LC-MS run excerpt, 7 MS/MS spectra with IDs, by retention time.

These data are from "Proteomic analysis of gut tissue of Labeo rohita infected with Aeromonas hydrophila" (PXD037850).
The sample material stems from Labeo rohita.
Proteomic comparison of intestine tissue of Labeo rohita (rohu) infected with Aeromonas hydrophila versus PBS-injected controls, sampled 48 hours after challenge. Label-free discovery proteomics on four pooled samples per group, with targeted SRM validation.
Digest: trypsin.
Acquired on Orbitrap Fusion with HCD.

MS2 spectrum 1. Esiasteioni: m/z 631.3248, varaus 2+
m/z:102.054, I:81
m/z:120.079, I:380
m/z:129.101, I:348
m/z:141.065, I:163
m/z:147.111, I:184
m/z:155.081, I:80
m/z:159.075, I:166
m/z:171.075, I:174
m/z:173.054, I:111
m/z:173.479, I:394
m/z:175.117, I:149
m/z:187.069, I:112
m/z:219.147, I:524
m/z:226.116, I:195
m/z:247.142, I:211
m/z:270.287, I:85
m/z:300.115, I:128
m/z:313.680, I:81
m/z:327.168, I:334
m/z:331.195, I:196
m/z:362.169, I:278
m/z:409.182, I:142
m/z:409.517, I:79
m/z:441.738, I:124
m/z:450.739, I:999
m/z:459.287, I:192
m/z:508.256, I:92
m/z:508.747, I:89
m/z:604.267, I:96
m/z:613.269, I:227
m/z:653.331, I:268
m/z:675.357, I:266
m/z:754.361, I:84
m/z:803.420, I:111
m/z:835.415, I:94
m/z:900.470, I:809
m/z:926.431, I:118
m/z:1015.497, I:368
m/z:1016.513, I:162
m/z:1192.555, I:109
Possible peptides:
1. VFDPQTDKPSK (confident)
Mods: none | Molecular formula: C56H88N14O19 | Precursor error: +0.0 ppm | Source protein: GPN-loop GTPase 3 (ROHU_016226, A0A498NKJ5) | Organism: Labeo rohita
Peak annotations:
F immonium: 120.079
y1-H2O+: 129.101
y1+: 147.111
a2+: 219.147
internal PQ: 226.116
b2+: 247.142
y3+: 331.195
b3+: 362.169
y8-H2O++: 441.738
y8++: 450.739
y4+: 459.287
y9++: 508.256
y6+: 675.357
y7+: 803.420
y8+: 900.470
y9+: 1015.497

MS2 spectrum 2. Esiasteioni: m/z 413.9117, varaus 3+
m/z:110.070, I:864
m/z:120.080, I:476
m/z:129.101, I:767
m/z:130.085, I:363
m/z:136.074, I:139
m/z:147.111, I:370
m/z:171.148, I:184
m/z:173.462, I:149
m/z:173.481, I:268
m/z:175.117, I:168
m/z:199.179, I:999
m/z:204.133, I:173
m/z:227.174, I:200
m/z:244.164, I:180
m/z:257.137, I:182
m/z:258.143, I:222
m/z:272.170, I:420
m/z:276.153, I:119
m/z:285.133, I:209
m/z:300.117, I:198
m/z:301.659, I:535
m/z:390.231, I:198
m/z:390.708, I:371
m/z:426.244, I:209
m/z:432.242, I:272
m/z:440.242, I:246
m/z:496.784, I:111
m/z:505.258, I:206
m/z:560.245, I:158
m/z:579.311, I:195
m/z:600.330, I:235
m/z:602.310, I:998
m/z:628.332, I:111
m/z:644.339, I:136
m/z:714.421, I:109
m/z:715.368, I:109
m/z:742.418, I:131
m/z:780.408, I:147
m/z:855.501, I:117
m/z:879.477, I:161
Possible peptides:
1. HFLRPEVLTK (confident)
Mods: none | Molecular formula: C58H94N16O14 | Precursor error: -0.2 ppm | Source protein: Neutral cholesterol ester hydrolase 1 (ROHU_000611, A0A498P431) | Organism: Labeo rohita
Peak annotations:
H immonium: 110.070
F immonium: 120.080
y1-H2O+: 129.101
y1-NH3+: 130.085
y1+: 147.111
a2+: 257.137
b2+: 285.133
b6++: 390.708
b7++: 440.242
b8++: 496.784
b6+: 780.408
b7+: 879.477

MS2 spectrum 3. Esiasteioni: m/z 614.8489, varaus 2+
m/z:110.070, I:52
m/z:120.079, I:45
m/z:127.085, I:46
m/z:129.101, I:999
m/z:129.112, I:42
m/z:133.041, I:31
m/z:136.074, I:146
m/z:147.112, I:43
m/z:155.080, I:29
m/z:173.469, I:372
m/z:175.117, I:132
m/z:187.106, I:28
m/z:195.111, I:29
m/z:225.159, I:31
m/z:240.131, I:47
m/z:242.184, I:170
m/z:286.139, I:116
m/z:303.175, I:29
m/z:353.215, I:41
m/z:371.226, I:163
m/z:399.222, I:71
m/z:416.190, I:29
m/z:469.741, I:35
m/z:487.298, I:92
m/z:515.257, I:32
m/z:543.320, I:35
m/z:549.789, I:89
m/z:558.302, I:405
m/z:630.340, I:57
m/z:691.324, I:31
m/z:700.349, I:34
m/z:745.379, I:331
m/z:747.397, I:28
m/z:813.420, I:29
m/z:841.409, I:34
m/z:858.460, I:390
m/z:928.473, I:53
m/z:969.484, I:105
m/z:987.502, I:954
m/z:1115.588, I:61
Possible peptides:
1. IKELEEALQR (confident)
Mods: none | Molecular formula: C53H93N15O18 | Precursor error: +0.8 ppm
Peak annotations:
R immonium: 129.112
y1+: 175.117
b2-NH3+: 225.159
b2+: 242.184
y2+: 303.175
b3-H2O+: 353.215
b3+: 371.226
y4+: 487.298
y9-NH3++: 549.789
y9++: 558.302
y6+: 745.379
b7+: 813.420
y7+: 858.460
y8-H2O+: 969.484
y8+: 987.502
y9+: 1115.588

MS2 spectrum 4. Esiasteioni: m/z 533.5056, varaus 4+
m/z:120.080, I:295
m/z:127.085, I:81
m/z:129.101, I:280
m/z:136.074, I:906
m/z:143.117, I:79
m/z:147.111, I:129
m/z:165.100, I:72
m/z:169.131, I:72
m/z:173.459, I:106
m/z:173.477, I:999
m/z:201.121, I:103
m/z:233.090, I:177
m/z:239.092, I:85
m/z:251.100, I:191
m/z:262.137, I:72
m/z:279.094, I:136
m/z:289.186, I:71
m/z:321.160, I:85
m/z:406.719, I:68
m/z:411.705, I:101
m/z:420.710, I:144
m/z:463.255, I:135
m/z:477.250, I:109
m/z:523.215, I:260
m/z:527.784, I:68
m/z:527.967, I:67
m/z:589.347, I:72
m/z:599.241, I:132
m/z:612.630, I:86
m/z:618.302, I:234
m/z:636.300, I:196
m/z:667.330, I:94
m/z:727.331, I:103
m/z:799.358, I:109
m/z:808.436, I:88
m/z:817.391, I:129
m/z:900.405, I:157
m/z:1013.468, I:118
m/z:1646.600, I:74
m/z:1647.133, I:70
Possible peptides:
1. YDPRDDDKLLTYLC(+57.02)TDK (fairly confident)
Mods: carbamidomethylation on C14 | Molecular formula: C92H143N23O33S | Precursor error: -0.3 ppm | Source protein: Phosphorylase b kinase regulatory subunit (ROHU_015029, A0A498NR97) | Organism: Labeo rohita
Peak annotations:
y1-H2O+: 129.101
Y immonium: 136.074
y1+: 147.111
a2+: 251.100
y2+: 262.137
b2+: 279.094
y4+: 523.215
y15+++: 618.302
y5+: 636.300
internal PRDDDK: 727.331
y6+: 799.358
y7+: 900.405

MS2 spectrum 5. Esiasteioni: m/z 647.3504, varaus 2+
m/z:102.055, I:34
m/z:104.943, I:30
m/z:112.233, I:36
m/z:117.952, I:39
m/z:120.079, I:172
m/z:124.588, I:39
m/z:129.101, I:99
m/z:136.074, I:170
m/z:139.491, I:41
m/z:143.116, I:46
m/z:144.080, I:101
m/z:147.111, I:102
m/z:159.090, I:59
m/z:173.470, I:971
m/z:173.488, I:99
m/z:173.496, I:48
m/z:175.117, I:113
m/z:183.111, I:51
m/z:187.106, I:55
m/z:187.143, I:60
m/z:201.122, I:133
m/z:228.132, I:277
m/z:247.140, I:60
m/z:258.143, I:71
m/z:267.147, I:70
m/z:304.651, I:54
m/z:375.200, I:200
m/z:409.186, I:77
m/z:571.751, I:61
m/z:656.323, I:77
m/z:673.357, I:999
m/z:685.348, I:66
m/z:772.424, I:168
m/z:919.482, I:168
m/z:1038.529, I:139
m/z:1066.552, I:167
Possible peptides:
1. INFFVPGSSLGR (fairly confident)
Mods: none | Molecular formula: C60H92N16O16 | Precursor error: -1.1 ppm
Peak annotations:
F immonium: 120.079
y1+: 175.117
internal SL-H2O: 183.111
internal SL: 201.122
b2+: 228.132
internal FV: 247.140
internal SLG: 258.143
b3+: 375.200
internal NFF: 409.186
y7-NH3+: 656.323
y7+: 673.357
y8+: 772.424
y9+: 919.482
y10+: 1066.552

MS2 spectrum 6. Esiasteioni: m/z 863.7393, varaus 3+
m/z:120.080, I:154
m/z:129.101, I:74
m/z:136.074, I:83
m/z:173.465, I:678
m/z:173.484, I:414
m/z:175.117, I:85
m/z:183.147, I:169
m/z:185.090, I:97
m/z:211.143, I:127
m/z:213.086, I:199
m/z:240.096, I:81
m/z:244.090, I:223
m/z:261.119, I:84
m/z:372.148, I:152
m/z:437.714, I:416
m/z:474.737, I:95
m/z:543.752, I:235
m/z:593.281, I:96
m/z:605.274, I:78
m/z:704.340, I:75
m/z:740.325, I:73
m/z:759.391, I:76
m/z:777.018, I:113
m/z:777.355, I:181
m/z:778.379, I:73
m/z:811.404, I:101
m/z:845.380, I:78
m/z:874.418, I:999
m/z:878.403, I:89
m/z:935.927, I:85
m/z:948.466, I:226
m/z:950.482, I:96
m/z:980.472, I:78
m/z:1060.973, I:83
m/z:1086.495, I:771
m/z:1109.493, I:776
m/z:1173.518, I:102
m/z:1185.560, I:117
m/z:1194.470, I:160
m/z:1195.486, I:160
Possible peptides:
1. FSPLC(+57.02)VSC(+57.02)NEPIVPDPGSEETVR (fairly confident)
Mods: carbamidomethylation on C5 and carbamidomethylation on C8 | Molecular formula: C110H173N29O39S2 | Precursor error: +2.8 ppm | Source protein: Zyxin (ROHU_015628, A0A498NNN0) | Organism: Labeo rohita
Peak annotations:
F immonium: 120.080
y1+: 175.117
internal PL-CO: 183.147
internal SP: 185.090
internal PL: 211.143
internal PD: 213.086
internal NE: 244.090
y8++: 437.714
y10++: 543.752
y11++: 593.281
b5+: 605.274
b6+: 704.340
y7+: 777.355
y8+: 874.418
y10+: 1086.495
y11+: 1185.560
b10+: 1194.470

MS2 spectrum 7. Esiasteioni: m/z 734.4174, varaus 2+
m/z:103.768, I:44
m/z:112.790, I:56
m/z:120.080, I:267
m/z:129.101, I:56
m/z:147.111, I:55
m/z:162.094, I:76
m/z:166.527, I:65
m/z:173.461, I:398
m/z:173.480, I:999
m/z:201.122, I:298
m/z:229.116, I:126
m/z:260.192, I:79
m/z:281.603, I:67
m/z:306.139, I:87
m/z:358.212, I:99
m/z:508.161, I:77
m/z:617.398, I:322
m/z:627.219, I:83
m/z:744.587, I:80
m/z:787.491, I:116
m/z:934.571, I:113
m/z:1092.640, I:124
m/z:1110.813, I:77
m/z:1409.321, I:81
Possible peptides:
1. EVFGTFGIPFLLK (confident)
Mods: none | Molecular formula: C74H110N14O17 | Precursor error: +2.0 ppm | Source protein: Ubiquitin carboxyl-terminal hydrolase 7 (ROHU_005699, A0A498NBJ7) | Organism: Labeo rohita
Peak annotations:
F immonium: 120.080
y1-H2O+: 129.101
y1+: 147.111
a2+: 201.122
b2+: 229.116
y2+: 260.192
internal IPF: 358.212
y5+: 617.398
y7+: 787.491
y8+: 934.571
y10+: 1092.640